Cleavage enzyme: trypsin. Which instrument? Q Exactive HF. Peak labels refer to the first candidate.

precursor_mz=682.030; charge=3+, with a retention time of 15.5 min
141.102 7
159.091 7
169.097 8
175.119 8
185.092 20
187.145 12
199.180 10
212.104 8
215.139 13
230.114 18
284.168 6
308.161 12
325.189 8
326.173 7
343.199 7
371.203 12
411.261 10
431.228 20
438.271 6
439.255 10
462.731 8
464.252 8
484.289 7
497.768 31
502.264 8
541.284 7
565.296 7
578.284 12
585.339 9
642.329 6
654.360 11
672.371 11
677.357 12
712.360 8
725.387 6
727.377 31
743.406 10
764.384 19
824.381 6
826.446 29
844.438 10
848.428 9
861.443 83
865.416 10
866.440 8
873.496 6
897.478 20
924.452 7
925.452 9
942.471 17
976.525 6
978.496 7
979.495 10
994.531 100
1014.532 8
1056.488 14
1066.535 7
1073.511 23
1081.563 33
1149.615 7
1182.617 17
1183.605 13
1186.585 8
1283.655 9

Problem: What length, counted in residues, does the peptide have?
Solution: 19 residues in total.

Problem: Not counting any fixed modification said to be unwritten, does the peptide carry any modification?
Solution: The answer is no.

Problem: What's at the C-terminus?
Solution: The residue is lysine (K).

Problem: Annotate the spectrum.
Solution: 284.168 -> y2, 371.203 -> y3, 484.289 -> y4, 727.377 -> y6, 826.446 -> y7, 897.478 -> y8, 994.531 -> y9, 497.768 -> y9++, 1081.563 -> y10, 541.284 -> y10++, 1182.617 -> y11, 1283.655 -> y12, 642.329 -> y12++, 230.114 -> b2, 343.199 -> b3, 976.525 -> y9-H2O, 712.360 -> y14-H2O++, 212.104 -> b2-H2O, 325.189 -> b3-H2O, 326.173 -> b3-NH3, 438.271 -> b4-H2O, 439.255 -> b4-NH3, 585.339 -> b5-H2O, 672.371 -> b6-H2O, 743.406 -> b7-H2O, 141.102 -> int. PA-CO, 169.097 -> int. PA, 185.092 -> int. SP, 187.145 -> int. TL-CO, 215.139 -> int. TL

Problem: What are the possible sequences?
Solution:
#1 QTLLFSATTSPAVNELSHK (very high)

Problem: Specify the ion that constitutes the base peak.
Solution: The signal at m/z 994.531 is annotated y9: the last 9 residues (PAVNELSHK), charge 1+.